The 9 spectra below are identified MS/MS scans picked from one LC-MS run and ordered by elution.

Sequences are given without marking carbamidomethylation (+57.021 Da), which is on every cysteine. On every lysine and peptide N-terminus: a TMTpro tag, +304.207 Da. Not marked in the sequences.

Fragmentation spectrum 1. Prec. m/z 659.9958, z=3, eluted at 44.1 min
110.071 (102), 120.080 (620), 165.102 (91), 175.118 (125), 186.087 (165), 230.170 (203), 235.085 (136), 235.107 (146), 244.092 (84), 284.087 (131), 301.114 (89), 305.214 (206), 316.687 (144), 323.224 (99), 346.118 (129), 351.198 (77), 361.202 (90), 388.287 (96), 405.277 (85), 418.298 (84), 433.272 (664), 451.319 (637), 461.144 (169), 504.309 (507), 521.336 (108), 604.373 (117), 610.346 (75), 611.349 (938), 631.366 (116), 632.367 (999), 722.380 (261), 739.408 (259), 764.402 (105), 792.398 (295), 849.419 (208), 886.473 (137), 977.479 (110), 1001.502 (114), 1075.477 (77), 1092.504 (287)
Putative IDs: {"QAQCGQDFQCK": "confident"}
Modified residues: only the fixed ones | Chemical formula: C70[13C]14H134N20[15N]4O26S2
Fragment annotation: {"451.319": "y1", "611.349": "y2", "739.408": "y3", "886.473": "y4", "1001.502": "y5", "433.272": "b1", "504.309": "b2", "632.367": "b3", "792.398": "b4", "849.419": "b5", "977.479": "b6", "1092.504": "b7", "722.380": "y3-NH3", "1075.477": "b7-NH3", "405.277": "a1", "604.373": "a3", "764.402": "a4", "186.087": "int GQ", "244.092": "int QD", "301.114": "int GQD", "346.118": "int QCG", "461.144": "int CGQD", "120.080": "imm. F", "305.214": "whole tag"}

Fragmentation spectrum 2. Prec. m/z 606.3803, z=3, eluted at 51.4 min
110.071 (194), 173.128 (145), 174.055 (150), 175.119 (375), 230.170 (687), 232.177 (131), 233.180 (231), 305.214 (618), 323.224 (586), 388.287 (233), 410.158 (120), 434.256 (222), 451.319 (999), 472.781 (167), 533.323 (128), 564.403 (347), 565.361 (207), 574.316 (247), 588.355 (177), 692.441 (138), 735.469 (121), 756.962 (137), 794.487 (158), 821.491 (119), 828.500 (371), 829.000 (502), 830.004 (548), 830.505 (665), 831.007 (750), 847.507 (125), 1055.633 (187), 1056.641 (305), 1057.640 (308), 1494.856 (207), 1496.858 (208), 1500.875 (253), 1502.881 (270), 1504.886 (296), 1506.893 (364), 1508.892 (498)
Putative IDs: {"EVSSLKNK": "probable"}
Modified residues: only the fixed ones | Chemical formula: C62[13C]21H144N14[15N]6O23
Fragment annotation: {"451.319": "y1", "565.361": "y2", "692.441": "y7 2+", "434.256": "b1", "533.323": "b2", "305.214": "whole tag"}

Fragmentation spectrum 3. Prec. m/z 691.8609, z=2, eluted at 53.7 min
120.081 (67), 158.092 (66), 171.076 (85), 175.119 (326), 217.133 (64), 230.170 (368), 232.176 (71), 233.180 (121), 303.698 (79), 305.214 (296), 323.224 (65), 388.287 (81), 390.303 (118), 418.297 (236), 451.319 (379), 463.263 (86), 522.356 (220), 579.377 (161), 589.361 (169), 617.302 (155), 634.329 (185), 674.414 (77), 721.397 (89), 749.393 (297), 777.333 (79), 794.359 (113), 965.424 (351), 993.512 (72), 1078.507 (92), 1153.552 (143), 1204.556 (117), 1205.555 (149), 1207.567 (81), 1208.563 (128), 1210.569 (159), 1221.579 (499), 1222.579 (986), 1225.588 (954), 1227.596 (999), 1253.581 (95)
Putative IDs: {"IGNCPFSQR": "confident"}
Modified residues: only the fixed ones | Chemical formula: C53[13C]7H96N16[15N]2O17S
Fragment annotation: {"175.119": "y1", "634.329": "y5", "794.359": "y6", "965.424": "y8", "418.297": "b1", "589.361": "b3", "749.393": "b4", "993.512": "b6", "158.092": "y1-NH3", "617.302": "y5-NH3", "777.333": "y6-NH3", "390.303": "a1", "721.397": "a4", "120.081": "imm. F", "305.214": "whole tag"}

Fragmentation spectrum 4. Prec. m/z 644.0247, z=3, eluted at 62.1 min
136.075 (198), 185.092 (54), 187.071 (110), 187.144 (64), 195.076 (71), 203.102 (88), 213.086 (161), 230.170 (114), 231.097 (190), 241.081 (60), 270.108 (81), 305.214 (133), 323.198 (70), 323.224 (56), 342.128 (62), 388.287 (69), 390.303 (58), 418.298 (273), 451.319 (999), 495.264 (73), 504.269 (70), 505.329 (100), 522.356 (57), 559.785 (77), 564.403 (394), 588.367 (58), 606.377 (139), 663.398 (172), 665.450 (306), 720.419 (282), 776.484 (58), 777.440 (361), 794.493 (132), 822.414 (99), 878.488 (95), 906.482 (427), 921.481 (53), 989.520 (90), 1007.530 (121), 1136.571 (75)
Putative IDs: {"ISTGGGETEETLK": "confident"}
Modified residues: only the fixed ones | Chemical formula: C70[13C]14H142N16[15N]4O30
Fragment annotation: {"451.319": "y1", "564.403": "y2", "665.450": "y3", "794.493": "y4", "418.298": "b1", "505.329": "b2", "606.377": "b3", "663.398": "b4", "720.419": "b5", "777.440": "b6", "906.482": "b7", "1007.530": "b8", "1136.571": "b9", "776.484": "y4-H2O", "588.367": "b3-H2O", "989.520": "b8-H2O", "390.303": "a1", "878.488": "a7", "187.071": "int GE", "203.102": "int ET-CO", "213.086": "int ET-H2O", "231.097": "int ET", "305.214": "whole tag"}

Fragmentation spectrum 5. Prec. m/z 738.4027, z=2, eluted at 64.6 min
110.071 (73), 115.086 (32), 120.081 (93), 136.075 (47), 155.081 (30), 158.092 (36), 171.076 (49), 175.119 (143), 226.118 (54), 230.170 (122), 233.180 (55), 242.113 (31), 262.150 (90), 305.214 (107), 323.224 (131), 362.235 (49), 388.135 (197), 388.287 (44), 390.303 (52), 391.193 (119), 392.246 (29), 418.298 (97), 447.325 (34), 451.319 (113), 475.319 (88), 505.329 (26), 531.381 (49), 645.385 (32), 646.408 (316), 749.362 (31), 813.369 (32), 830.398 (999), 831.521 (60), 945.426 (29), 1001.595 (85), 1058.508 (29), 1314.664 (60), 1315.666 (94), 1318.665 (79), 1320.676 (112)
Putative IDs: {"LIDPQVDESR": "confident"}
Modified residues: only the fixed ones | Chemical formula: C57[13C]7H107N15[15N]2O22
Fragment annotation: {"175.119": "y1", "262.150": "y2", "391.193": "y3", "830.398": "y7", "945.426": "y8", "1058.508": "y9", "418.298": "b1", "531.381": "b2", "646.408": "b3", "158.092": "y1-NH3", "813.369": "y7-NH3", "390.303": "a1", "226.118": "int PQ", "305.214": "whole tag"}

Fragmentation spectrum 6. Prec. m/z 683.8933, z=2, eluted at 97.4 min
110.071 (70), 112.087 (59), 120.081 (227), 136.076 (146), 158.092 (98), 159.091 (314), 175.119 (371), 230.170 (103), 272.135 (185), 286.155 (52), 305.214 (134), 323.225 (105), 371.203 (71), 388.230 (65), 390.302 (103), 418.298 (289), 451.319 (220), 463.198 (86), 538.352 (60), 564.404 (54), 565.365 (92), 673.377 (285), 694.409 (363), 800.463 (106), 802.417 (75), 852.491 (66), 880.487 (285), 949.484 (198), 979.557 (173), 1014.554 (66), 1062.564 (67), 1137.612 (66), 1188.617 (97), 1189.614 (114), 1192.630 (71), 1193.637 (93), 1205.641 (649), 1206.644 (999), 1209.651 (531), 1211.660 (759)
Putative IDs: {"LFEWVVNR": "confident"}
Modified residues: only the fixed ones | Chemical formula: C59[13C]7H100N14[15N]2O15
Fragment annotation: {"175.119": "y1", "388.230": "y3", "673.377": "y5", "802.417": "y6", "949.484": "y7", "418.298": "b1", "565.365": "b2", "694.409": "b3", "880.487": "b4", "979.557": "b5", "158.092": "y1-NH3", "272.135": "y2-NH3", "371.203": "y3-NH3", "390.302": "a1", "852.491": "a4", "286.155": "int WV", "463.198": "int FEW", "112.087": "imm. R-NH3", "120.081": "imm. F", "159.091": "imm. W", "305.214": "whole tag"}

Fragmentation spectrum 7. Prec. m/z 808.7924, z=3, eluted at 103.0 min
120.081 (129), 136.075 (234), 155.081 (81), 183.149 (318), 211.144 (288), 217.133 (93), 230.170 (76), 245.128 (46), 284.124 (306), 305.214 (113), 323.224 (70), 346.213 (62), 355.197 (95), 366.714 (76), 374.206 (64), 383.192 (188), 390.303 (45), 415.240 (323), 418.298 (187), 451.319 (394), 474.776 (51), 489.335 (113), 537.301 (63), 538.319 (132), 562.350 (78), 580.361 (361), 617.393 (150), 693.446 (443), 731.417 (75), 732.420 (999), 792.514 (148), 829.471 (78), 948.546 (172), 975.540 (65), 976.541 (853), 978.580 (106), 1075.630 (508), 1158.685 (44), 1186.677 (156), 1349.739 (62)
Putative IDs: {"LAQDPFPLYPGEVLEK": "confident"}
Modified residues: only the fixed ones | Chemical formula: C102[13C]14H180N20[15N]4O31
Fragment annotation: {"451.319": "y1", "580.361": "y2", "693.446": "y3", "792.514": "y4", "978.580": "y6", "1075.630": "y7", "538.319": "y7 2+", "418.298": "b1", "489.335": "b2", "617.393": "b3", "732.420": "b4", "829.471": "b5", "976.541": "b6", "1186.677": "b8", "1349.739": "b9", "562.350": "y2-H2O", "390.303": "a1", "948.546": "a6", "1158.685": "a8", "155.081": "int PG", "183.149": "int PL-CO", "211.144": "int PL", "217.133": "int PF-CO", "245.128": "int PF", "284.124": "int PGE", "374.206": "int PLY", "383.192": "int PGEV", "120.081": "imm. F", "136.075": "imm. Y", "305.214": "whole tag"}

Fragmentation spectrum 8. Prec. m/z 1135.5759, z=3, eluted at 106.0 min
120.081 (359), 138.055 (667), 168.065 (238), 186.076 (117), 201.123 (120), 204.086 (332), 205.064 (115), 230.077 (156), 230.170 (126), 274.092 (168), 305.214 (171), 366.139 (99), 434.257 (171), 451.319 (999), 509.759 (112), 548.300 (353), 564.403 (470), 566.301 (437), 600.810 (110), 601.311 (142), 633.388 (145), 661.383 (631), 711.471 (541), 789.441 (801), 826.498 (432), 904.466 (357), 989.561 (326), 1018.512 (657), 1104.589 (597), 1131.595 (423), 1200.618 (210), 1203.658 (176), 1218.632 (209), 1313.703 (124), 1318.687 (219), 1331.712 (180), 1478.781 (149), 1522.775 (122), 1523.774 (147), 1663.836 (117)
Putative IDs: {"ENIQDNISLFSLGM[+15.9949]GFDVDYDFLK": "confident"}
Modified residues: oxidation on M14 | Chemical formula: C142[13C]14H236N30[15N]4O48S
Fragment annotation: {"451.319": "y1", "564.403": "y2", "711.471": "y3", "826.498": "y4", "989.561": "y5", "1104.589": "y6", "1203.658": "y7", "1318.687": "y8", "1522.775": "y10", "434.257": "b1", "548.300": "b2", "661.383": "b3", "789.441": "b4", "904.466": "b5", "1018.512": "b6", "1131.595": "b7", "1218.632": "b8", "1331.712": "b9", "1478.781": "b10", "1200.618": "b8-H2O", "1313.703": "b9-H2O", "633.388": "a3", "201.123": "int IS", "205.064": "int GM[+15.9949]", "230.077": "int DN", "120.081": "imm. F", "305.214": "whole tag", "1523.774": "y10 13C"}

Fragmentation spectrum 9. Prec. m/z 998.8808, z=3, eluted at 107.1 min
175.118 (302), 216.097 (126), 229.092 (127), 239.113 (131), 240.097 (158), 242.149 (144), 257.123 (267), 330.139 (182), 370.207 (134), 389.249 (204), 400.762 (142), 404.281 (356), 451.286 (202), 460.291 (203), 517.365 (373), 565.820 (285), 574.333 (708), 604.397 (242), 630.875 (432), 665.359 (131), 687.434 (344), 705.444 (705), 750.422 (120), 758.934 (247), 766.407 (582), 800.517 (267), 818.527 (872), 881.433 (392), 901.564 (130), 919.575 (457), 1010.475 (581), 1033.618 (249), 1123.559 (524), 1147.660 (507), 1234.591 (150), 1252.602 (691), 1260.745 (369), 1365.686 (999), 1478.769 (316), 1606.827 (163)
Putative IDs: {"VISTITNNIQQIIEIEDTFETLR": "confident"}
Modified residues: only the fixed ones | Chemical formula: C126[13C]7H221N31[15N]2O44
Fragment annotation: {"175.118": "y1", "389.249": "y3", "665.359": "y5", "766.407": "y6", "881.433": "y7", "1010.475": "y8", "1123.559": "y9", "1252.602": "y10", "1365.686": "y11", "1478.769": "y12", "1606.827": "y13", "404.281": "b1", "517.365": "b2", "604.397": "b3", "705.444": "b4", "818.527": "b5", "919.575": "b6", "1033.618": "b7", "1147.660": "b8", "1260.745": "b9", "1234.591": "y10-H2O", "687.434": "b4-H2O", "800.517": "b5-H2O", "901.564": "b6-H2O", "216.097": "int TN", "229.092": "int NN", "242.149": "int IQ", "257.123": "int QQ", "330.139": "int TNN", "370.207": "int IQQ"}

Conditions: The analysed material came from Homo sapiens. The peptides result from digestion with trypsin. The spectra come from Orbitrap Exploris 480, and fragmentation was by HCD.